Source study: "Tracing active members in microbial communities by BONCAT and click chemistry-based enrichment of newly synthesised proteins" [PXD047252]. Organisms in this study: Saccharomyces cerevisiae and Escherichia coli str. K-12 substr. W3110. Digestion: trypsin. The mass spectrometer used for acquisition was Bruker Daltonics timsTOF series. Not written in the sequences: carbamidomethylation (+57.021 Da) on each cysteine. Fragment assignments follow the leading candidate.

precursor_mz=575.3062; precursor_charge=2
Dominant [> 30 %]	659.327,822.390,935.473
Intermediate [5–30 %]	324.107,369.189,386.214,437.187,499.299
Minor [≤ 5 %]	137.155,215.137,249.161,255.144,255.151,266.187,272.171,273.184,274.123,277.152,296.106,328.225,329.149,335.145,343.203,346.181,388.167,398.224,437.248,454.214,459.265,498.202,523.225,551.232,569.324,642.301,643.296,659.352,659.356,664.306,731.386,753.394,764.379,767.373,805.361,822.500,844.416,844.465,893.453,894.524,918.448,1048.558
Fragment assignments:
ion	m/z
y2 +PR	272.171
y3 +N	386.214
y4 +L	499.299
y5 +C	659.327
y6 +Y	822.390
y7 +L	935.473
y8 +I	1048.558
b2 +TI	215.137
b3 +L	328.225
y2-NH3	255.144
y3-NH3	369.189
y5-NH3	642.301
y6-NH3	805.361
y7-NH3	918.448
LY-CO internal	249.161
CL internal	274.123
LY internal	277.152
LYC internal	437.187
Proposed sequence: TILYCLNPR (confidence 99%)
Molecular formula: C51H84N14O14S | Precursor mass error: -2.9 ppm | Matched intensity: 83% | Source protein: Uronate isomerase (uxaC, Q8XAI7) | Position in protein: 346-354 | Organism: Escherichia coli | Precursor neutral mass: 1148.598 Da